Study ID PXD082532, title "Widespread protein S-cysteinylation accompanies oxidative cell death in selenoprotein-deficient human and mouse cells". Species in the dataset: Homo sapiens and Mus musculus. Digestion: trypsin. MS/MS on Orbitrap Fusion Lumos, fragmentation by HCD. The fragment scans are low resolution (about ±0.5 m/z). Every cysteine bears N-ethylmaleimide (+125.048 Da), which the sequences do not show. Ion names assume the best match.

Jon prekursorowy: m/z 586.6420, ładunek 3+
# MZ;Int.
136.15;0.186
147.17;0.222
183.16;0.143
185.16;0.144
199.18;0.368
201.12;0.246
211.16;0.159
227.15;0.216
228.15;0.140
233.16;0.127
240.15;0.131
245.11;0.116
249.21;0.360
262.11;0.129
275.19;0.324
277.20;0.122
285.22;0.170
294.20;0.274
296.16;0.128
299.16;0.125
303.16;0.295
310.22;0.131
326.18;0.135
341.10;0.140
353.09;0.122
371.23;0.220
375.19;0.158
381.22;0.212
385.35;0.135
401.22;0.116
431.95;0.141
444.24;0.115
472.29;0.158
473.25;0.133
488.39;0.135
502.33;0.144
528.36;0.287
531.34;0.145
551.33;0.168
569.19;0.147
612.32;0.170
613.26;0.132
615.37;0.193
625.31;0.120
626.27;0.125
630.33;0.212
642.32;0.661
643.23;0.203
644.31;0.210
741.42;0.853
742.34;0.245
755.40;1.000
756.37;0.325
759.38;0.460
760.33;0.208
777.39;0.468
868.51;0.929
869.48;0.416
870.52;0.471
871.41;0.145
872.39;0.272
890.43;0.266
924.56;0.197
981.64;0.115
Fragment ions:
147.17 → y1 +K
294.20 → y2 +F
381.22 → y3 +S
528.36 → y4 +F
642.32 → y5 +N
755.40 → y6 +L
868.51 → y7 +L
981.64 → y8 +I
444.24 → b4
630.33 → b6 +AD
777.39 → b7 +F
890.43 → b8 +I
502.33 → b9²⁺ +L
277.20 → y2-NH3
625.31 → y5-NH3
240.15 → b2-H2O
612.32 → b6-H2O
759.38 → b7-H2O
872.39 → b8-H2O
643.23 → y5 iso1
756.37 → y6 iso1
760.33 → b7-H2O iso1
869.48 → y7 iso1
Possible identities:
1) EKEGADFILLNFSFK | 99%
Modifications: none | Monoisotopic mass: 1756.9036 Da | Precursor mass error: +0.3 ppm | Matched intensity: 47% | Bonds covered: 10 of 14 | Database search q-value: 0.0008 | Measured neutral mass: 1756.904 Da